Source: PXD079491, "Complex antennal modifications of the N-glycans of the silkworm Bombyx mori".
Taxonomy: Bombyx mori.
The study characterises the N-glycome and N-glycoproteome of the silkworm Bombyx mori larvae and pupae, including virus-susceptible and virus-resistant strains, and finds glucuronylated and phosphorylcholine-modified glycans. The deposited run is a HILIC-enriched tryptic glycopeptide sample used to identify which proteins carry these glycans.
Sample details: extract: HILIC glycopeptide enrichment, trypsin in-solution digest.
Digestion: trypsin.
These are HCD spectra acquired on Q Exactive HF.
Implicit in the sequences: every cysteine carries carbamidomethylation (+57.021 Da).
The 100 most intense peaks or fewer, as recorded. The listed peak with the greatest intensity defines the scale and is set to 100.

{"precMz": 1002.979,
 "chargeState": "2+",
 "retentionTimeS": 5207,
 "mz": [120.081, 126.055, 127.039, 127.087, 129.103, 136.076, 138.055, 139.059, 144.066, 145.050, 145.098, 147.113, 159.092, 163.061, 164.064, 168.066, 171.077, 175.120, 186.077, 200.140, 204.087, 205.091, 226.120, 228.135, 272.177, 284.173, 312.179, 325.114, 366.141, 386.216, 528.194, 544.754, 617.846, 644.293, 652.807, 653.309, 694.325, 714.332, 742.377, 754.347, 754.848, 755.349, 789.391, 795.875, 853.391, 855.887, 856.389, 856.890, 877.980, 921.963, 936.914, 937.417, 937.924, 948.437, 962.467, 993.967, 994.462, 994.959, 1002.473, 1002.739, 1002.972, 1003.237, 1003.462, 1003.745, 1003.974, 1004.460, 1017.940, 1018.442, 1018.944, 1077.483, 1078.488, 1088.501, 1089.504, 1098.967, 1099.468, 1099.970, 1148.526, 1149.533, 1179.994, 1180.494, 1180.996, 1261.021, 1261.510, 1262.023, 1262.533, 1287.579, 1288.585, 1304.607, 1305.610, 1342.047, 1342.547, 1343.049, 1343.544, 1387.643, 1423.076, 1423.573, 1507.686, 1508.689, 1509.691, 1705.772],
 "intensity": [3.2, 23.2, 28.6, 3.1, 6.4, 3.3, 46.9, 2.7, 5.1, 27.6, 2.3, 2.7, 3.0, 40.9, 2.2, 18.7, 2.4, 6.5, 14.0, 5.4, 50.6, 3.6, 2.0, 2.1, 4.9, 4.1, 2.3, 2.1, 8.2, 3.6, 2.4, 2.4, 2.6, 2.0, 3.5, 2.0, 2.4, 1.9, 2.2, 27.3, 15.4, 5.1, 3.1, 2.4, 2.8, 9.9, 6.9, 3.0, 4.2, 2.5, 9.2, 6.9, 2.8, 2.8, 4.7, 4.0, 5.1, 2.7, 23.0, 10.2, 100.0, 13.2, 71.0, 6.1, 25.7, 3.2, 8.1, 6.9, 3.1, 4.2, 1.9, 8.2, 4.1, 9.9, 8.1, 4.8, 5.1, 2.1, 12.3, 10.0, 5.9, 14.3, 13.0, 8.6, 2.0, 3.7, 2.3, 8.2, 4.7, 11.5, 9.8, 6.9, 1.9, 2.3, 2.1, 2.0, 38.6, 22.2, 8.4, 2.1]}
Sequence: WLDSNQLADKEEYEHK
Probability: 90%
Molecular formula: C88H129N23O31
Matched intensity: 16%
Bonds covered: 7 of 15
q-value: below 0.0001
Species: Bombyx mori
Precursor neutral mass: 2003.943 Da
Order not shown by the fragments: W1-L2, S4-L7, K10-E14
Peaks accounted for:
y1 147.113
y2 284.173
y7 962.467
y8 1077.483
y9 1148.526
y13^2 795.875
y14 1705.772
y14^2 853.391
y1-H2O 129.103
a2 272.177
precursor-H2O^2 993.967
precursor^2 1002.972
imm(Y) 136.076
imm(W) 159.092
precursor-H2O^2+i 994.462
precursor-H2O^2+2i 994.959
y8+i 1078.488
y9+i 1149.533